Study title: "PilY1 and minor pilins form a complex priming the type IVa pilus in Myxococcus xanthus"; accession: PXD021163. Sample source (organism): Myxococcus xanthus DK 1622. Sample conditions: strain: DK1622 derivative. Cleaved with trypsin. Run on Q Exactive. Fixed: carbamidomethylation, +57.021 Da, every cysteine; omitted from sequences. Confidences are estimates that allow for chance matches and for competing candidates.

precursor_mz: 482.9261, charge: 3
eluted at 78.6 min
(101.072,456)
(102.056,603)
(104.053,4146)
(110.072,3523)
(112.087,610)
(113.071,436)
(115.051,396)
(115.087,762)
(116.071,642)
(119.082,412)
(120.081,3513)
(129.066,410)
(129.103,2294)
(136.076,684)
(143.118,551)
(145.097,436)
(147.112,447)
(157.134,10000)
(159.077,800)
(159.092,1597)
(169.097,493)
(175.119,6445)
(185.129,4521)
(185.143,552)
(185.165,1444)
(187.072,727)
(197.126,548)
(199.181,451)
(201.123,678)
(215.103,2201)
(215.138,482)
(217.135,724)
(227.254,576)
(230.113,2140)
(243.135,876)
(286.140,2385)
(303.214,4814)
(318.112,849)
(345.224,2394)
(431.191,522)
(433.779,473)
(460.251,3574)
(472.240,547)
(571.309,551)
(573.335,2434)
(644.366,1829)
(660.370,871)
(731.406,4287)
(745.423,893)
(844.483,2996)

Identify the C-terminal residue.
Arginine, symbol R.

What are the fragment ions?
Q immonium (101.07); E immonium (102.06); M immonium (104.05); R-NH3 immonium (112.09); y(1) (175.12); b(2) (230.11); int. DAV (286.14); y(3) (345.22); y(4) (460.25); b(4) (472.24); b(5) (571.31); y(5) (573.34); y(6) (644.37); y(7) (745.42)

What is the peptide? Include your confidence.
* TQLEVMTALDAVR (prob. 0.99)

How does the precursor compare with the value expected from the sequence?
theoretical_mz=482.9255; error=+1.1 ppm.